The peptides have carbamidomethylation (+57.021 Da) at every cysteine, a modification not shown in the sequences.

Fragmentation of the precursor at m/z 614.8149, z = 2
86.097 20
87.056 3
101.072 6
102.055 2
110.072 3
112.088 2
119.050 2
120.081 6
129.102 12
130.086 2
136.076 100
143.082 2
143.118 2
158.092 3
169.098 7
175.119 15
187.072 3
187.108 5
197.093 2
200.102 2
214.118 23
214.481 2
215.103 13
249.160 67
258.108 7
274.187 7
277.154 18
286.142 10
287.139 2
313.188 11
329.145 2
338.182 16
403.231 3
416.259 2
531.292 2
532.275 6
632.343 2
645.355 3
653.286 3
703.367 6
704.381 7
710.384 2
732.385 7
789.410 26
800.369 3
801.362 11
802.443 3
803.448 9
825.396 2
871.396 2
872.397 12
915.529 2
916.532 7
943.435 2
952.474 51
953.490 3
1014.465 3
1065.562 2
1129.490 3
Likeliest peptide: YLYGSIEEVR (99%)
Formula: C56H85N13O18 | Share of listed intensity explained: 59% | Backbone bonds with an ion: 9 of 9
Fragment assignments: [(175.119, "y1"), (274.187, "y2"), (403.231, "y3"), (532.275, "y4"), (645.355, "y5"), (732.385, "y6"), (789.410, "y7"), (952.474, "y8"), (1065.562, "y9"), (277.154, "b2"), (158.092, "y1-NH3"), (249.160, "a2"), (86.097, "imm. L/I"), (102.055, "imm. E"), (112.088, "imm. R-NH3"), (136.076, "imm. Y")]
Probably mixed in: VNVLVATDVAAR (2+, m/z 614.36): b2 214.118, b3 313.188, y4 416.259, y5 531.292, y8 802.443, y9 915.529

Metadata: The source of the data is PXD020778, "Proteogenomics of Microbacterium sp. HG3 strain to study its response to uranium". The specimen is from Microbacterium sp. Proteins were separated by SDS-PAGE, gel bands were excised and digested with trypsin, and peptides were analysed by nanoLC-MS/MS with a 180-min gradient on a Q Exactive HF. Recorded for this sample: strain: HG3. Digested with trypsin. The instrument used was Q Exactive HF.